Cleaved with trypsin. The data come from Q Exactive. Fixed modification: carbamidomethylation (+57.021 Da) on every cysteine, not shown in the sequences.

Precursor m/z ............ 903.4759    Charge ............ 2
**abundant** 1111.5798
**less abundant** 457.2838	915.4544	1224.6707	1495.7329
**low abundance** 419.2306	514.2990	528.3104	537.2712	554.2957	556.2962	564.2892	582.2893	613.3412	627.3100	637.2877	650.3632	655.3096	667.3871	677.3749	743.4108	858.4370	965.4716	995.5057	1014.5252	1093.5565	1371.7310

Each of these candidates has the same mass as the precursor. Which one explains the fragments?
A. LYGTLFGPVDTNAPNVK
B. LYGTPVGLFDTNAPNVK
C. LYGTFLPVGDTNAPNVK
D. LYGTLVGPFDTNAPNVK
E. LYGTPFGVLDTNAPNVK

The answer is C. Looking at matched b and y ions, we get 7 for A, 5 for B, 11 for C, 5 for D and 5 for E.

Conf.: 0.99
Labelled peaks: 419.2306 GTFL internal, 457.2838 y4, 528.3104 y5, 556.2962 y11++, 564.2892 b5-H2O, 582.2893 b5, 677.3749 b6-H2O, 743.4108 y7, 858.4370 y8, 915.4544 y9, 1014.5252 y10, 1093.5565 y11-H2O, 1111.5798 y11, 1224.6707 y12, 1371.7310 y13